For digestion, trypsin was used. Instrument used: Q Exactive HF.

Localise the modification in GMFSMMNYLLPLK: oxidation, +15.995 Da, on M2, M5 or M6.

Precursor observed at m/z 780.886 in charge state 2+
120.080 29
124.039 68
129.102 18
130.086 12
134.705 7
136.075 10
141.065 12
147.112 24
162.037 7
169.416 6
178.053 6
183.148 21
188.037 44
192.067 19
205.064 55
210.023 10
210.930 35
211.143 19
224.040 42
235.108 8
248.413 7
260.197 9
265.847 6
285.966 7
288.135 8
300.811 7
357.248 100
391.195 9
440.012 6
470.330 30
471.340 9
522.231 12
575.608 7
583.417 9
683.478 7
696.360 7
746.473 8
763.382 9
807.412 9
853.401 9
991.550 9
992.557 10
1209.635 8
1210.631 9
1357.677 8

The modification sits at M2, so the peptide is GM[Oxidation]FSMMNYLLPLK. The modification must be on M2, not on M5, to fit b2 at 205.064 and y10 at 1209.635. Looking at b2 at 205.064, y8 at 991.550 and y10 at 1209.635, the match is with M2, not with M6.

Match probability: 0.99
Peak identities: y1 (147.112), y2 (260.197), y3 (357.248), y4 (470.330), y5 (583.417), y6 (746.473), y8 (991.550), y10 (1209.635), b2 (205.064), y1-H2O (129.102), y1-NH3 (130.086), b2-CH4SO (141.065), b3-CH4SO (288.135), internal-NYL (391.195), Imm-F (120.080), Imm-Y (136.075), y8 isotope (992.557), y10 isotope (1210.631)